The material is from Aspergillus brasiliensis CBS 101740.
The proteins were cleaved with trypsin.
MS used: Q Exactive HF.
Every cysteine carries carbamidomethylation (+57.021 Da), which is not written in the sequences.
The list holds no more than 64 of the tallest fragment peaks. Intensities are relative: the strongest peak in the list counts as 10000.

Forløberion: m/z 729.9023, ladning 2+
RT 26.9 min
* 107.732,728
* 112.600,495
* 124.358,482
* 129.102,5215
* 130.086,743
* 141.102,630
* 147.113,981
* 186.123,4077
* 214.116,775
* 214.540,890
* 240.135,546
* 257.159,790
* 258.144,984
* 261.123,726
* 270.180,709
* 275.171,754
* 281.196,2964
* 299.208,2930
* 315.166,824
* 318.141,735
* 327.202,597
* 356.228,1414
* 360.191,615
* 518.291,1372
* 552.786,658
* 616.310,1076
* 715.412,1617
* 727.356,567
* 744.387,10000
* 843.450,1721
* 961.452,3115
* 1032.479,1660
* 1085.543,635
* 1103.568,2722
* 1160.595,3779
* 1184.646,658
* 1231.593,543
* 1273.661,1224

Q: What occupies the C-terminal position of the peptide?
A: K, that is, lysine.

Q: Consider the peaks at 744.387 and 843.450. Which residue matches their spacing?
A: Delta = 99.063; match: valine (V) (residue mass 99.068).

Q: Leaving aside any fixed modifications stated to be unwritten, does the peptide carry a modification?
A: No modification to report.

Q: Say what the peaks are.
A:
* 147.11 = y1 +K
* 275.17 = y2 +Q
* 518.29 = y5 +GSV
* 744.39 = y7 +PE
* 843.45 = y8 +V
* 1103.57 = y10 +PY
* 1160.60 = y11 +G
* 1273.66 = y12 +L
* 186.12 = b2 +GK
* 299.21 = b3 +L
* 356.23 = b4 +G
* 715.41 = b7 +PYV
* 1085.54 = b11
* 1184.65 = b12 +V
* 129.10 = y1-H2O
* 130.09 = y1-NH3
* 257.16 = y2-H2O
* 258.14 = y2-NH3
* 727.36 = y7-NH3
* 281.20 = b3-H2O
* 261.12 = internal PY
* 315.17 = internal SVQ
* 360.19 = internal PYV

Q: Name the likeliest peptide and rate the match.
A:
1. GKLGPYVPEGSVQK | 0.99

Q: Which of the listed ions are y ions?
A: y1, y2, y5, y7, y8, y10, y11 and y12.

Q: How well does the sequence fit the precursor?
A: The error is +1.5 ppm relative to the theoretical m/z of 729.9012.

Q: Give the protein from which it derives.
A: Cholesterol oxidase (ASPBRDRAFT_204420, A0A1L9URA2), residues 518 to 531.

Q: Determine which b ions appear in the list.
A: b2, b3, b4, b7, b11 and b12.